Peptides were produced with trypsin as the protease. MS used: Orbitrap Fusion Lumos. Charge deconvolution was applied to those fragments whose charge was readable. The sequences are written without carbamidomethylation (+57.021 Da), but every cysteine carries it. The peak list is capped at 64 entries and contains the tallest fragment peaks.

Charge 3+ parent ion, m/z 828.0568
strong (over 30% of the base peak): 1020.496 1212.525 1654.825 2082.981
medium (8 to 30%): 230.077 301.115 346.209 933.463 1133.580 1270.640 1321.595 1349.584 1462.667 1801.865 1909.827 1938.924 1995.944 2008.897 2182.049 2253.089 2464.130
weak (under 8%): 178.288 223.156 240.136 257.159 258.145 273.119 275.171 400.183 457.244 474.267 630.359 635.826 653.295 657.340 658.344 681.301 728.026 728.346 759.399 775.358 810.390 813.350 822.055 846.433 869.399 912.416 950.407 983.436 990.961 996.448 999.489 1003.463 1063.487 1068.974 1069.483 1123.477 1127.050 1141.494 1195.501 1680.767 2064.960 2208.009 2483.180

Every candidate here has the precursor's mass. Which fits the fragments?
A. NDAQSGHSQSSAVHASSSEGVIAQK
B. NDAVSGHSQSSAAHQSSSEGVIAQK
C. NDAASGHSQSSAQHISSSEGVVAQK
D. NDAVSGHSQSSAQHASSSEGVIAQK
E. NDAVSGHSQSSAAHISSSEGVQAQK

Best fit: E

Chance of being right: 99%
What each peak is: b2 at 230.077, y2-H2O at 257.159, y2-NH3 at 258.145, a3 at 273.119, y2 at 275.171, b3 at 301.115, y3 at 346.209, b4 at 400.183, y4-NH3 at 457.244, y4 at 474.267, y6 at 630.359, y12 2+ at 635.826, b7 at 681.301, y22 3+ at 728.026, y7 at 759.399, b16 2+ at 775.358, precursor-H2O 3+ at 822.055, y8 at 846.433, y9 at 933.463, b21-NH3 2+ at 996.448, y10-NH3 at 1003.463, y10 at 1020.496, b22 2+ at 1068.974, b22 2+ isotope at 1069.483, b12-H2O at 1123.477, y23 2+ at 1127.050, y11 at 1133.580, b12 at 1141.494, b13-NH3 at 1195.501, b13 at 1212.525, y12 at 1270.640, a14 at 1321.595, b14 at 1349.584, b15 at 1462.667, y18 at 1801.865, b20 at 1909.827, y19 at 1938.924, y20 at 1995.944, b21 at 2008.897, y21-H2O at 2064.960, y21 at 2082.981, y22 at 2182.049, b23 at 2208.009, y23 at 2253.089